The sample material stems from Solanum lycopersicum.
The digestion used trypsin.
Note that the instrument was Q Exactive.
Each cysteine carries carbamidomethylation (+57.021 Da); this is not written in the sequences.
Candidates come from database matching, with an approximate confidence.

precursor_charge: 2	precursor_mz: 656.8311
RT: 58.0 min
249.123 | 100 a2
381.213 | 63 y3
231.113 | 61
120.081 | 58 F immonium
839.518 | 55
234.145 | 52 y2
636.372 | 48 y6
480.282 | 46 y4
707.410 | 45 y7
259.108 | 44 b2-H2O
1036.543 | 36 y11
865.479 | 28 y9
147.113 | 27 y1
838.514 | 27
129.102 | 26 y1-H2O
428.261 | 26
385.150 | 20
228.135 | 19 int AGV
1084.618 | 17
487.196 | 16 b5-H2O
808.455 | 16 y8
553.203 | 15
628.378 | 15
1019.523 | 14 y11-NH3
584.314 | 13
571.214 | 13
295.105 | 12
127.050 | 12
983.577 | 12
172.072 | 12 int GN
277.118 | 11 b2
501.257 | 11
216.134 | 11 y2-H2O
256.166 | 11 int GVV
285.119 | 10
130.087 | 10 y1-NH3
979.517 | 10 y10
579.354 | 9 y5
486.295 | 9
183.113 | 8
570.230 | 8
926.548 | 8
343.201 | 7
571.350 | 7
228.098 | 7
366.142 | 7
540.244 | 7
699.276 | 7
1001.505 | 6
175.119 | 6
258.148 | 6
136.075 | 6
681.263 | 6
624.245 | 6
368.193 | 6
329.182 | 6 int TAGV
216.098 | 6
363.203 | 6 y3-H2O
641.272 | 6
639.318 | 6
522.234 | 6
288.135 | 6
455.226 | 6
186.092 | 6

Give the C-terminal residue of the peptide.
The residue is lysine (K).

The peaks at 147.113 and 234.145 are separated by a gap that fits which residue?
Difference 87.032, in line with serine (S) (residue mass 87.032).

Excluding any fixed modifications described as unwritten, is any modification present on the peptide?
The answer is no.

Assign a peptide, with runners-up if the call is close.
EFGNGTAGVVFSK
Probability correct: 99%
Runners-up: nothing close

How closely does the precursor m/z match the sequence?
The m/z calculates to 656.8302, so the error is +1.3 ppm.

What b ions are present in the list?
b2.

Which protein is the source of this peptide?
Ribosomal eL28/Mak16 domain-containing protein (LOC101247801, A0A3Q7FVJ9), residues 23 to 35; the same sequence is also encoded elsewhere (other genes: 1).